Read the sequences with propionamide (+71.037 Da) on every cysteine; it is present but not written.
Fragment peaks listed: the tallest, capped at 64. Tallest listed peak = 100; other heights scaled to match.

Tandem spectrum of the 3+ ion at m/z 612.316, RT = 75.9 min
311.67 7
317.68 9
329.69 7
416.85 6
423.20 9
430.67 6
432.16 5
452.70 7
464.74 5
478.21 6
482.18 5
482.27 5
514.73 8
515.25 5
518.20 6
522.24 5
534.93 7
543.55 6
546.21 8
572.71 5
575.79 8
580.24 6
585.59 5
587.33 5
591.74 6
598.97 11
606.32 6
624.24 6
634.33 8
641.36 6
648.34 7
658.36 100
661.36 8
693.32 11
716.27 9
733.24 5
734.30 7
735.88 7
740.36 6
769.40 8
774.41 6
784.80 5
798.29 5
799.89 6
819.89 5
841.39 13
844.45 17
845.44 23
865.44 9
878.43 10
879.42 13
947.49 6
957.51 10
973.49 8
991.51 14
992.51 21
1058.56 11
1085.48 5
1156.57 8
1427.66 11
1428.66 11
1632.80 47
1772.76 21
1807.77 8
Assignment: YKEQVETLWPWIDK
Match probability: 0.90
Monoisotopic mass: 1833.9301 Da
Share of listed intensity explained: 28%
Bond coverage: 5 of 13
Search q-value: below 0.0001
Source protein: Dystonin (DST, Q03001)
Species: Homo sapiens
Assigned peaks:
311.67 7 unassigned
317.68 9 unassigned
329.69 7 unassigned
416.85 6 unassigned
423.20 9 unassigned
430.67 6 unassigned
432.16 5 unassigned
452.70 7 unassigned
464.74 5 unassigned
478.21 6 unassigned
482.18 5 unassigned
482.27 5 unassigned
514.73 8 unassigned
515.25 5 unassigned
518.20 6 unassigned
522.24 5 unassigned
534.93 7 unassigned
543.55 6 unassigned
546.21 8 unassigned
572.71 5 unassigned
575.79 8 unassigned
580.24 6 unassigned
585.59 5 unassigned
587.33 5 unassigned
591.74 6 unassigned
598.97 11 unassigned
606.32 6 prec-H2O(3+)
624.24 6 unassigned
634.33 8 unassigned
641.36 6 unassigned
648.34 7 b5
658.36 100 y5
661.36 8 unassigned
693.32 11 unassigned
716.27 9 unassigned
733.24 5 unassigned
734.30 7 unassigned
735.88 7 unassigned
740.36 6 unassigned
769.40 8 unassigned
774.41 6 unassigned
784.80 5 unassigned
798.29 5 unassigned
799.89 6 unassigned
819.89 5 unassigned
841.39 13 unassigned
844.45 17 y6
845.44 23 unassigned
865.44 9 unassigned
878.43 10 b7
879.42 13 unassigned
947.49 6 unassigned
957.51 10 y7
973.49 8 b8-H2O
991.51 14 b8
992.51 21 unassigned
1058.56 11 y8
1085.48 5 unassigned
1156.57 8 unassigned
1427.66 11 unassigned
1428.66 11 unassigned
1632.80 47 unassigned
1772.76 21 unassigned
1807.77 8 unassigned

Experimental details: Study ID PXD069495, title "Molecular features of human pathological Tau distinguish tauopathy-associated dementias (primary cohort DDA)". In terms of species, the sample is from Homo sapiens. Conditions of this sample: material: cerebral cortex; clinical group: Alzheimer disease; extract: sarkosyl-insoluble fraction. Proteins were subjected to digestion with trypsin. Note that the instrument was timsTOF Pro.